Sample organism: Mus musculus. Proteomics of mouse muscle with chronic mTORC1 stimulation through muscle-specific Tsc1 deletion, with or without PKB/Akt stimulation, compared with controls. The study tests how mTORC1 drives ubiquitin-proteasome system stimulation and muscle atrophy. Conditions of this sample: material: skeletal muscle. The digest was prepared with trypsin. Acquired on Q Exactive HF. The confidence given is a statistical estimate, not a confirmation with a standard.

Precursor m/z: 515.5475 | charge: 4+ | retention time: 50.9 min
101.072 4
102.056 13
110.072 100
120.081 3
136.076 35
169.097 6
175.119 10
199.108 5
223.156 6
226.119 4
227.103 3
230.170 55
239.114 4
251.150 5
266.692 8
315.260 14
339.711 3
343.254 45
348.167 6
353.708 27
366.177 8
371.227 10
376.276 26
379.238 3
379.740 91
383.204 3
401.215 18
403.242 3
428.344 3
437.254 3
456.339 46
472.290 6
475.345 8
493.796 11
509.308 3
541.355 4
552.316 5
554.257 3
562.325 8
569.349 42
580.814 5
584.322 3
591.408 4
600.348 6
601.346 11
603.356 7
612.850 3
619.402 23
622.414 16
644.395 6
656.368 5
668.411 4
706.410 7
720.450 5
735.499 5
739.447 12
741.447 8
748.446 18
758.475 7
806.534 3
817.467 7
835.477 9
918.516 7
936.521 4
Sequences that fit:
  [TMT6plex]-ILYESTHLDPERK[TMT6plex]: confident, 99%
Mods: a TMT 6/10/11-plex tag on the N-terminus and a TMT 6/10/11-plex tag on K13
Chemical formula: C87[13C]8H153N21[15N]2O27
Calculated monoisotopic mass: 2058.1515 Da
Mass error: +4.5 ppm
Explained intensity: 72%
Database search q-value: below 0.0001
Protein's organism: Mus musculus
Measured neutral mass: 2058.161 Da
Residues whose order the peaks leave open: P10-E11
Identified fragments:
101.072 4 ?
102.056 13 immonium E
110.072 100 immonium H
120.081 3 ?
136.076 35 immonium Y
169.097 6 ?
175.119 10 ?
199.108 5 internal PE-CO
223.156 6 internal HL-CO
226.119 4 ?
227.103 3 internal PE
230.170 55 whole tag
239.114 4 internal TH
251.150 5 internal HL
266.692 8 y2++
315.260 14 a1+
339.711 3 ?
343.254 45 b1+
348.167 6 ?
353.708 27 ?
366.177 8 internal HLD
371.227 10 y4-NH3++
376.276 26 y1+
379.238 3 ?
379.740 91 y4++
383.204 3 internal PER
401.215 18 ?
403.242 3 ?
428.344 3 a2+
437.254 3 y5++
456.339 46 b2+
472.290 6 ?
475.345 8 ?
493.796 11 y6++
509.308 3 ?
541.355 4 ?
552.316 5 ?
554.257 3 ?
562.325 8 y7++
569.349 42 ?
580.814 5 ?
584.322 3 ?
591.408 4 a3+
600.348 6 ?
601.346 11 ?
603.356 7 ?
612.850 3 y8++
619.402 23 b3+
622.414 16 ?
644.395 6 y3-NH3+
656.368 5 y9++
668.411 4 ?
706.410 7 ?
720.450 5 a4+
735.499 5 ?
739.447 12 ?
741.447 8 y4-NH3+
748.446 18 b4+
758.475 7 y4+
806.534 3 ?
817.467 7 b5-H2O+
835.477 9 b5+
918.516 7 b6-H2O+
936.521 4 b6+
Probably mixed in: [TMT6plex]-LPEHVAVPPTVR/3 at m/z 515.31, with y1+ 175.119, y4+ 472.290, b3+ 569.349, y6+ 668.411, b4+ 706.410, y7+ 739.447